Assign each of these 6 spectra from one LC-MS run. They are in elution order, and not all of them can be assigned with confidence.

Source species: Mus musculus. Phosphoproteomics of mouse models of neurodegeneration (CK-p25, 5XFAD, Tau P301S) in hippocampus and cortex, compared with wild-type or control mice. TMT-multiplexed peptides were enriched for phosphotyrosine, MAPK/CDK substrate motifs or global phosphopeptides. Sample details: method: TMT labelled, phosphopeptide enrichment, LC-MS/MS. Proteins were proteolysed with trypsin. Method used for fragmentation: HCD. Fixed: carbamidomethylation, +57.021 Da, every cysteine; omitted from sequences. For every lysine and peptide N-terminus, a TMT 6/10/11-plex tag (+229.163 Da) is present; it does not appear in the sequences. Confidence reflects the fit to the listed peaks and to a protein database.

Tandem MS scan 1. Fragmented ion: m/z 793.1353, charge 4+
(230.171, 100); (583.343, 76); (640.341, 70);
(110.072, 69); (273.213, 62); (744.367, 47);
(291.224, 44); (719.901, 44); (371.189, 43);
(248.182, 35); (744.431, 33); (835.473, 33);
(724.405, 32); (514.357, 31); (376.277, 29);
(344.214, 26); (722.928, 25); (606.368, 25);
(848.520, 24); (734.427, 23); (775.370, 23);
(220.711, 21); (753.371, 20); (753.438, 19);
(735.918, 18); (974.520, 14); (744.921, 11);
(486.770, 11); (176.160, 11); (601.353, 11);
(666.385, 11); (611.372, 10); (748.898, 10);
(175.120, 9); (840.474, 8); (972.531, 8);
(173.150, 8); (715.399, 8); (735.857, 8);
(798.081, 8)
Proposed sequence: NLGSPPKS[Phospho]PT[Phospho]HAS[Phospho]PQHTQTEK, weak, 55% / NLGS[Phospho]PPKSPT[Phospho]HAS[Phospho]PQHTQTEK, very weak, 15% / NLGS[Phospho]PPKS[Phospho]PTHAS[Phospho]PQHTQTEK, very weak, 10% / something else, very weak, 20%
Localization is not certain.
Fragment ions (first sequence): 110.072: immonium H, 230.171: tag ion, 344.214: b1, 376.277: y1, 486.770: y6(2+), 583.343: b4-H2O, 601.353: b4, 606.368: y3, 611.372: b8-H3PO4(2+), 734.427: y4, 835.473: y5, 972.531: y6

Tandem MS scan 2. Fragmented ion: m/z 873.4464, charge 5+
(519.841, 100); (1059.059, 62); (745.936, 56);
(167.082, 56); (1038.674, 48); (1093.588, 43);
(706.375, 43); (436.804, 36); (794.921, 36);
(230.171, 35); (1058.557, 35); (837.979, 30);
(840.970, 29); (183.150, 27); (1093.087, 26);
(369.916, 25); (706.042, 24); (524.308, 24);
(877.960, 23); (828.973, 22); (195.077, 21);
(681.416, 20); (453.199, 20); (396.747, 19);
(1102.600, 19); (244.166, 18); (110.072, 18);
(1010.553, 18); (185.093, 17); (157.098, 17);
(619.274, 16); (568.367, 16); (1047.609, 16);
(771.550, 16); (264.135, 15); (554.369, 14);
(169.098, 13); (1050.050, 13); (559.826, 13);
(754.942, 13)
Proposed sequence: IAKTPS[Phospho]PPEEPSPLPS[Phospho]PTAS[Phospho]PNHTLAPASPAPVRPR, very weak, 25% / IAKTPS[Phospho]PPEEPS[Phospho]PLPSPTAS[Phospho]PNHTLAPASPAPVRPR, very weak, 20% / IAKTPS[Phospho]PPEEPS[Phospho]PLPS[Phospho]PTASPNHTLAPASPAPVRPR, very weak, 10% / IAKT[Phospho]PSPPEEPSPLPS[Phospho]PTAS[Phospho]PNHTLAPASPAPVRPR, very weak, 5% / something else, weak, 40%
Localization is not certain.
Fragment ions (first sequence): 110.072: immonium H, 157.098: internal-PS-CO, 167.082: internal-PS-H2O, 169.098: internal-AP, 185.093: internal-PS, 230.171: tag ion, 396.747: y7(2+), 436.804: b4(2+), 453.199: internal-PPEE, 519.841: b6-H3PO4(2+), 524.308: y10(2+), 559.826: y11(2+), 568.367: b7-H3PO4(2+), 681.416: b9-H3PO4(2+), 745.936: b10-H3PO4(2+), 771.550: b3, 794.921: b10(2+), 837.979: b12-H3PO4(2+), 840.970: y16(2+), 877.960: b12-H2O(2+), 1038.674: b6-H3PO4, 1047.609: y10

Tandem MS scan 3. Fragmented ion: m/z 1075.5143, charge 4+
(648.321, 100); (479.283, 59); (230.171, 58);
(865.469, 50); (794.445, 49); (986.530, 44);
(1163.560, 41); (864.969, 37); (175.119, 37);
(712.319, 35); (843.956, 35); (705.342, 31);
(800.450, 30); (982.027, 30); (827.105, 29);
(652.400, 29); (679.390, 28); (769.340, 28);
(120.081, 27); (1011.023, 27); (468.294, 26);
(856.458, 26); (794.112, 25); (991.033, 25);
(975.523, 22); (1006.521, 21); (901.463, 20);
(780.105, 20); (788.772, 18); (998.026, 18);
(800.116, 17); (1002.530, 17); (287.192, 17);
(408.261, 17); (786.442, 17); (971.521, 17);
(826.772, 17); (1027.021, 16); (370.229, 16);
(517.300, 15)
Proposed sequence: GM[Oxidation]YDGPVFDLTTT[Phospho]PKGGT[Phospho]PAGSTRGS[Phospho]PTRPNPPVR, very weak, 20% / GM[Oxidation]YDGPVFDLT[Phospho]TTPKGGT[Phospho]PAGSTRGS[Phospho]PTRPNPPVR, very weak, 5% / GM[Oxidation]YDGPVFDLTT[Phospho]TPKGGT[Phospho]PAGSTRGS[Phospho]PTRPNPPVR, very weak, 5% / something else, moderate, 70%
Localization is not certain.
Fragment ions (first sequence): 120.081: immonium F, 175.119: y1, 230.171: tag ion, 287.192: b1, 370.229: b2-CH4SO, 468.294: y4, 517.300: y9(2+), 648.321: b4-CH4SO, 679.390: y6, 705.342: b5-CH4SO, 712.319: b4, 769.340: b5, 864.969: y17-H3PO4(2+), 865.469: y17-H3PO4(2+) M+1, 901.463: b7-CH4SO, 1163.560: b9-CH4SO

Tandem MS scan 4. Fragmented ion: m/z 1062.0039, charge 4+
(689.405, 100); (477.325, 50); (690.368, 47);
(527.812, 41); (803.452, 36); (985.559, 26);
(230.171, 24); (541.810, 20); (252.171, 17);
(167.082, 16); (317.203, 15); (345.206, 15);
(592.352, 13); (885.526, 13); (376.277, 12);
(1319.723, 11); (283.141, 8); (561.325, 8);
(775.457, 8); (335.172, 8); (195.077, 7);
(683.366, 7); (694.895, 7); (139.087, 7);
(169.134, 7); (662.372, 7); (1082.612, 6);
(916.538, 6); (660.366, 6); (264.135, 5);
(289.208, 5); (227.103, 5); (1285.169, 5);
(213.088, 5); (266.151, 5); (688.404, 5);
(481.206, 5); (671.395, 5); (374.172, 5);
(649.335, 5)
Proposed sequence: SPFEIIS[Phospho]PPAS[Phospho]PPEM[Oxidation]TGQRVPSAPGQES[Phospho]PVPDTK, moderate, 65% / SPFEIIS[Phospho]PPASPPEM[Oxidation]TGQRVPS[Phospho]APGQES[Phospho]PVPDTK, very weak, 15% / SPFEIIS[Phospho]PPASPPEM[Oxidation]T[Phospho]GQRVPSAPGQES[Phospho]PVPDTK, very weak, 10% / something else, very weak, 10%
Localization is not certain.
Fragment ions (first sequence): 213.088: internal-PD, 227.103: internal-PE, 230.171: tag ion, 266.151: internal-PPA, 283.141: internal-PGQ, 289.208: a1, 317.203: b1, 345.206: y4(2+), 374.172: internal-PFE, 376.277: y1, 477.325: y2, 561.325: b3, 592.352: y3, 662.372: a4, 671.395: y4-H2O, 683.366: y11-H3PO4(2+), 689.405: y4, 690.368: b4, 775.457: a5, 803.452: b5, 885.526: y6, 916.538: b6, 985.559: b7-H3PO4, 1082.612: b8-H3PO4

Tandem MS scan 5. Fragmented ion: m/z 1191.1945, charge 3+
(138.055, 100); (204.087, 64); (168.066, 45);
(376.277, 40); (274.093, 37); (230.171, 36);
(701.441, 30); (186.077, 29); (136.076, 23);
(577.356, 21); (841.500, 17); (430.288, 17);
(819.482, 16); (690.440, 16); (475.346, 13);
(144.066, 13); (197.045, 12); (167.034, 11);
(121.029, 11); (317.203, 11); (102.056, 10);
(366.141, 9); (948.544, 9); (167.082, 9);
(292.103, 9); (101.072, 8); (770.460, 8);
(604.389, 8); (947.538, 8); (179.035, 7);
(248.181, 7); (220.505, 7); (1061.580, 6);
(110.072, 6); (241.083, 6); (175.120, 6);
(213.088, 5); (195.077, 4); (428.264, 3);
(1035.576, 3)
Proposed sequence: SLFLEQS[Phospho]SAGQYTNSDEEDGYAS[Phospho]PEVK with an M+2 precursor, weak, 50% / SLFLEQSS[Phospho]AGQYTNSDEEDGYAS[Phospho]PEVK with an M+2 precursor, very weak, 30% / SLFLEQSSAGQYTNS[Phospho]DEEDGYAS[Phospho]PEVK with an M+2 precursor, very weak, 5% / SLFLEQSSAGQY[Phospho]TNSDEEDGYAS[Phospho]PEVK with an M+2 precursor, very weak, 5%
Localization is not certain.
Fragment ions (first sequence): 101.072: immonium Q, 102.056: immonium E, 136.076: immonium Y, 230.171: tag ion, 317.203: b1, 376.277: y1, 430.288: b2, 475.346: y2, 577.356: b3, 604.389: y3, 690.440: b4, 701.441: y4, 770.460: y5-H3PO4, 819.482: b5, 841.500: y6-H3PO4, 947.538: b6, 948.544: b6 M+1, 1061.580: y8-H3PO4

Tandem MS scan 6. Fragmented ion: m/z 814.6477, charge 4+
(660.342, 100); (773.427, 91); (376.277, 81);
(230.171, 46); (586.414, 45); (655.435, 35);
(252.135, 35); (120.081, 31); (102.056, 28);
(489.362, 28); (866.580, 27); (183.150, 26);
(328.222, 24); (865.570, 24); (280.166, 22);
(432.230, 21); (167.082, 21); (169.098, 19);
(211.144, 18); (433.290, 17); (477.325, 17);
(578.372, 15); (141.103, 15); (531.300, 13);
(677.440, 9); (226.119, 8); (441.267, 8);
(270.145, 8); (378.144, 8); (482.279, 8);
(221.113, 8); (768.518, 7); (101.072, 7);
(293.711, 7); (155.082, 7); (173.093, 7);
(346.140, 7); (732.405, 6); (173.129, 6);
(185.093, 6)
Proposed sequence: SDVEIPAT[Phospho]VTAFSFEDDSAPLS[Phospho]PLK with an M+1 precursor, weak, 50% / SDVEIPATVT[Phospho]AFSFEDDSAPLS[Phospho]PLK with an M+1 precursor, very weak, 15% / SDVEIPATVTAFS[Phospho]FEDDSAPLS[Phospho]PLK with an M+1 precursor, very weak, 10% / SDVEIPATVTAFSFEDDS[Phospho]APLS[Phospho]PLK with an M+1 precursor, very weak, 10%
Localization is not certain.
Fragment ions (first sequence): 102.056: immonium E, 120.081: immonium F, 141.103: internal-PA-CO, 155.082: internal-TA-H2O, 169.098: internal-PA, 173.093: internal-TA, 183.150: internal-IP-CO, 211.144: internal-IP, 230.171: tag ion, 293.711: y3(2+), 328.222: y4-H3PO4(2+), 376.277: y1, 378.144: internal-PLS[Phospho], 432.230: b2, 433.290: y6-H3PO4(2+), 482.279: y6(2+), 489.362: y2, 531.300: b3, 586.414: y3, 655.435: y4-H3PO4, 660.342: b4, 768.518: y5-H3PO4, 773.427: b5, 865.570: y6-H3PO4, 866.580: y6-H3PO4 M+1